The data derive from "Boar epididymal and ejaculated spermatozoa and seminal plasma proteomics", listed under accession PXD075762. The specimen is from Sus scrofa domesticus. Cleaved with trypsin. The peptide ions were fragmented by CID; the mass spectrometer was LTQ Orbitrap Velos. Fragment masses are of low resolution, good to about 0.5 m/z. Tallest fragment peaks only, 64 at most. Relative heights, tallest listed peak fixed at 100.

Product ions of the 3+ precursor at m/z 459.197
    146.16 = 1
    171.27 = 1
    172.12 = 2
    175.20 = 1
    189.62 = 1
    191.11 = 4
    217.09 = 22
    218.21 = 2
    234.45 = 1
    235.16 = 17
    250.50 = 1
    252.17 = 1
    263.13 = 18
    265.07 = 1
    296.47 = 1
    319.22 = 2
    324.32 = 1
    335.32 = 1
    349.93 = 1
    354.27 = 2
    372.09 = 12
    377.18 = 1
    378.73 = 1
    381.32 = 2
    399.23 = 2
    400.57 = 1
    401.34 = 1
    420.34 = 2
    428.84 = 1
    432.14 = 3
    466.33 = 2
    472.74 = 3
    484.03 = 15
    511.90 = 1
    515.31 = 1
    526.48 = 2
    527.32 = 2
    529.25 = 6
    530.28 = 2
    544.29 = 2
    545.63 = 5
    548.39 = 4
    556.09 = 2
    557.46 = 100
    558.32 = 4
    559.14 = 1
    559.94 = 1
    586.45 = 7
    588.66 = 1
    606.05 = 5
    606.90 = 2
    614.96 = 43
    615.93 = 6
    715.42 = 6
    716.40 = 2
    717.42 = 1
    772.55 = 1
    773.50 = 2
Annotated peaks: a2 235.16, b2 263.13, y8^3 372.09, y7^2 484.03, y3 529.25, y3 iso1 530.28, y8^2 557.46, y9^2 614.96
ID: FDFGHWGH[Carbamidomethyl]C[Carbamidomethyl]R (about even, 55%) / FDFGH[Carbamidomethyl]WGHC[Carbamidomethyl]R (less likely, 20%) / something unlisted (less likely, 25%)
Positional isomers that this scan does not fully resolve.